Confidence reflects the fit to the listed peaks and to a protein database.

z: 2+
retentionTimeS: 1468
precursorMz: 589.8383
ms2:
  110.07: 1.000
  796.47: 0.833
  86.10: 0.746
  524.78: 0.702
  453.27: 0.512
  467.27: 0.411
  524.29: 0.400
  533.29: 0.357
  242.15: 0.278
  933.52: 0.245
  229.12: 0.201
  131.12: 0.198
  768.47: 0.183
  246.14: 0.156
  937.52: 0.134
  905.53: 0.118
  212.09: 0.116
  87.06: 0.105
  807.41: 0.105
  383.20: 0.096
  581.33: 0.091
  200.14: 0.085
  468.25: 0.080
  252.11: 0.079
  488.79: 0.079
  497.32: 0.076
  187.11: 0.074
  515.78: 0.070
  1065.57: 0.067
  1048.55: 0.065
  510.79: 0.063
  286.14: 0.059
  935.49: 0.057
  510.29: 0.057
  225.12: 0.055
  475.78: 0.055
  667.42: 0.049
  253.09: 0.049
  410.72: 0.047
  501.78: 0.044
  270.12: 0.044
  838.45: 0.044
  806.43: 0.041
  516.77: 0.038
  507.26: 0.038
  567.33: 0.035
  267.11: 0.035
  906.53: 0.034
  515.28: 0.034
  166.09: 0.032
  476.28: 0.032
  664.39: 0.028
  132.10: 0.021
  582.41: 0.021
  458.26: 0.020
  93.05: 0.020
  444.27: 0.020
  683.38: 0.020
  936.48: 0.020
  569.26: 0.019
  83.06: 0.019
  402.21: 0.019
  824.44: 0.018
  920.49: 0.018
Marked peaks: 110.07: H immonium, 796.47: b7, 86.10: L/I immonium, 524.78: y9-NH3++, 467.27: b8++, 524.29: b9++, 533.29: y9++, 242.15: b2, 933.52: b8, 229.12: y2-NH3, 768.47: a7, 246.14: y2, 937.52: y8, 905.53: a8, 87.06: N immonium, 383.20: y3, 581.33: precursor-NH3++, 252.11: int(HN), 497.32: b4, 515.78: b9-NH3++, 1048.55: y9-NH3, 225.12: b2-NH3, 667.42: b6, 410.72: y7-H2O++, 838.45: y7, 267.11: int(EH), 515.28: b9-H2O++, 132.10: y1, 458.26: b8-H2O++, 569.26: y5, 920.49: y8-NH3
Peptide matches:
1) IQVRLGEHNI | low, 50%
2) LQVRLGEHNI | low, 50%
I/L variants: identical fragment masses.
Neutral mass: 1177.662 Da

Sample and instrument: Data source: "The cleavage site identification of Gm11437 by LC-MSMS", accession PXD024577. Species sampled: Mus musculus. Sample details: strain: Sf9 cells; material: purified protein from culture medium (gel band); genotype: expression of mouse Gm11437-FLAG-His; extract: in-gel digestion. Digest: trypsin. Instrument: Q Exactive.